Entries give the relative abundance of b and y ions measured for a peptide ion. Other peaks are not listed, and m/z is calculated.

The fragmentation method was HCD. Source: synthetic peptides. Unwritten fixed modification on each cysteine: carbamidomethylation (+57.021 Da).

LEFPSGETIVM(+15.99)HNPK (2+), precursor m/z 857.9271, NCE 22
243.134	16	b_2
244.166	5	y_2
358.208	4	y_3
390.202	7	b_3
495.267	5	y_4
642.303	5	y_5
663.330	100	y_12^2+
736.864	74	y_13^2+
741.371	4	y_6
760.351	3	b_7
801.385	4	y_14^2+
854.455	3	y_7
955.503	6	y_8
1084.546	2	y_9
1141.567	4	y_10
1228.599	3	y_11
1325.652	14	y_12
1357.646	3	b_12
1472.720	4	y_13

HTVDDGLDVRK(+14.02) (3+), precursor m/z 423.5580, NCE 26
161.128	9	y_1
208.653	72	y_3^2+
239.114	26	b_2
266.166	11	y_4^2+
317.230	5	y_2
322.708	6	y_5^2+
338.182	3	b_3
351.219	95	y_6^2+
408.732	46	y_7^2+
416.298	23	y_3
453.209	14	b_4
466.246	14	y_8^2+
515.780	54	y_9^2+
531.325	44	y_4
554.773	12	b_10^2+
566.304	100	y_10^2+
568.236	23	b_5
625.258	27	b_6
644.409	3	y_5
701.430	9	y_6
738.342	2	b_7
816.457	5	y_7
853.369	14	b_8
931.484	13	y_8

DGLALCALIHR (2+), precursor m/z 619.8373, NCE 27
173.056	3	b_2
175.119	20	y_1
286.140	60	b_3
312.178	26	y_2
357.177	52	b_4
385.211	11	y_6^2+
425.262	25	y_3
441.753	22	y_7^2+
470.261	14	b_5
477.271	41	y_8^2+
533.813	14	y_9^2+
538.346	16	y_4
562.324	25	y_10^2+
609.383	32	y_5
630.292	4	b_6
701.329	8	b_7
769.414	100	y_6
814.413	6	b_8
882.498	67	y_7
927.497	3	b_9
953.535	48	y_8
1064.556	4	b_10

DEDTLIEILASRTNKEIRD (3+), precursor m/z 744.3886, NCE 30
134.045	8	y_1
245.077	32	b_2
290.146	2	y_2
360.104	14	b_3
403.230	9	y_3
461.151	25	b_4
516.283	3	y_8^2+
559.799	6	y_9^2+
574.235	10	b_5
595.318	14	y_10^2+
651.860	22	y_11^2+
687.320	3	b_6
708.402	26	y_12^2+
772.923	72	y_13^2+
774.410	4	y_6
829.465	100	y_14^2+
875.458	3	y_7
886.007	39	y_15^2+
936.531	20	y_16^2+
994.045	38	y_17^2+
1118.591	3	y_9

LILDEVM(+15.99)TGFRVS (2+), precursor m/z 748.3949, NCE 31
205.118	4	y_2
227.175	100	b_2
340.259	11	b_3
361.219	14	y_3
455.286	9	b_4
456.734	3	y_8^2+
508.288	8	y_4
565.309	26	y_5
584.329	5	b_5
635.311	12	y_11^2+
646.339	2	b_11^2+
666.357	37	y_6
683.397	3	b_6
691.853	4	y_12^2+
813.392	54	y_7
912.461	34	y_8
1041.503	24	y_9
1156.530	53	y_10
1269.614	73	y_11
1382.698	4	y_12

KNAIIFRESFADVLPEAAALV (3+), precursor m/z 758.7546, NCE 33
118.086	3	y_1
231.170	25	y_2
427.266	1	b_4
540.350	1	b_5
639.354	1	b_11^2+
670.377	2	y_7
696.867	17	b_12^2+
746.401	47	b_13^2+
794.422	4	y_15^2+
802.943	100	b_14^2+
851.470	2	b_15^2+
915.991	20	b_16^2+
951.510	12	b_17^2+
987.028	8	b_18^2+
1022.547	8	b_19^2+

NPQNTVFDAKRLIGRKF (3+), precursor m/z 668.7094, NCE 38
166.086	15	y_1
212.103	12	b_2
294.181	11	y_2
340.162	23	b_3
445.290	4	y_7^2+
450.282	3	y_3
507.304	12	y_4
509.338	3	y_8^2+
544.856	100	y_9^2+
602.370	29	y_10^2+
620.388	9	y_5
675.904	71	y_11^2+
725.438	43	y_12^2+
733.472	14	y_6
775.962	42	y_13^2+
832.983	82	y_14^2+
897.013	25	y_15^2+

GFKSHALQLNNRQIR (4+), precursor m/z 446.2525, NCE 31
175.119	17	y_1
205.097	7	b_2
279.145	26	b_5^2+
288.203	3	y_2
314.664	16	b_6^2+
333.192	1	b_3
343.706	2	y_5^2+
371.206	4	b_7^2+
385.563	1	y_9^3+
400.728	9	y_6^2+
416.262	4	y_3
420.224	2	b_4
435.235	4	b_8^2+
454.929	31	y_11^3+
457.270	36	y_7^2+
483.939	26	y_12^3+
491.777	1	b_9^2+
521.299	100	y_8^2+
526.638	53	y_13^3+
557.283	12	b_5
575.660	3	y_14^3+
577.841	60	y_9^2+
613.360	50	y_10^2+
628.320	7	b_6
681.889	11	y_11^2+
725.405	20	y_12^2+
741.404	2	b_7

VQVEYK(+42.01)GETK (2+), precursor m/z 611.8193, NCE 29
147.113	2	y_1
228.134	66	b_2
248.160	6	y_2
327.203	9	b_3
377.203	1	y_3
384.200	2	y_6^2+
434.225	15	y_4
456.245	2	b_4
498.256	2	y_8^2+
562.285	4	y_9^2+
604.330	12	y_5
619.309	2	b_5
767.393	24	y_6
896.436	42	y_7
995.504	100	y_8
1123.563	3	y_9

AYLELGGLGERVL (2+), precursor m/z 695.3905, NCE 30
132.102	6	y_1
231.170	2	y_2
235.108	52	b_2
348.192	27	b_3
387.271	7	y_3
457.277	5	y_9^2+
477.234	22	b_4
516.314	4	y_4
573.336	31	y_5
578.340	2	y_11^2+
580.309	1	b_11^2+
590.318	3	b_5
686.420	10	y_6
743.441	24	y_7
800.462	100	y_8
913.547	49	y_9
1042.589	34	y_10
1155.673	15	y_11
1159.611	2	b_11

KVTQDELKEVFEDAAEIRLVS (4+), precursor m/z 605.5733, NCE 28
106.050	24	y_1
205.118	5	y_2
228.171	2	b_2
394.237	6	y_7^2+
457.277	2	b_4
474.303	13	y_4
482.921	3	b_12^3+
521.263	3	b_13^3+
536.288	5	b_9^2+
544.942	6	b_14^3+
568.621	3	b_15^3+
572.304	6	b_5
585.822	23	b_10^2+
587.388	36	y_5
659.356	29	b_11^2+
701.364	52	b_18^3+
716.430	49	y_6
723.877	15	b_12^2+
739.058	87	b_19^3+
739.380	100	y_13^2+
772.081	21	b_20^3+
781.391	81	b_13^2+
787.467	29	y_7
814.430	10	b_7
816.909	38	b_14^2+
852.428	13	b_15^2+
916.949	10	b_16^2+
1108.084	3	b_19^2+

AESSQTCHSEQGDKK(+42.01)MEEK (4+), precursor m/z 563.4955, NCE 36
147.113	40	y_1
201.087	100	b_2
276.155	44	y_2
405.198	8	y_3
417.723	11	y_6^2+
536.238	31	y_4
675.814	31	y_11^2+
684.298	25	y_17^3+
706.344	38	y_5
744.343	67	y_12^2+
824.359	38	y_13^2+
834.439	29	y_6
874.883	58	y_14^2+
938.912	8	y_15^2+
949.466	7	y_7
982.428	8	y_16^2+
1006.487	33	y_8
1263.589	7	y_10
1350.621	9	y_11

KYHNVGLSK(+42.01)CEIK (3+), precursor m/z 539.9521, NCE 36
147.113	31	y_1
215.116	4	b_3^2+
260.197	27	y_2
272.137	22	b_4^2+
275.139	3	y_4^2+
292.166	5	b_2
321.672	8	b_5^2+
350.182	29	b_6^2+
360.191	3	y_5^2+
389.239	10	y_3
403.707	5	y_6^2+
406.724	9	b_7^2+
429.224	24	b_3
460.250	1	y_7^2+
535.293	3	b_9^2+
543.267	18	b_4
549.270	58	y_4
642.336	7	b_5
699.357	24	b_6
719.376	34	y_5
806.408	100	y_6
812.441	9	b_7
899.473	6	b_8
919.492	16	y_7
976.513	40	y_8
1069.579	1	b_9
1075.582	3	y_9
1189.625	2	y_10

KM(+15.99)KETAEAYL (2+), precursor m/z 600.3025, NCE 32
132.102	29	y_1
276.138	20	b_2
295.165	100	y_2
353.184	7	b_6^2+
404.233	5	b_3
417.705	16	b_7^2+
453.223	62	b_8^2+
462.737	4	y_8^2+
533.275	9	b_4
534.755	26	b_9^2+
634.323	8	b_5
705.360	28	b_6
834.403	22	b_7
905.440	79	b_8
924.467	5	y_8
1068.503	10	b_9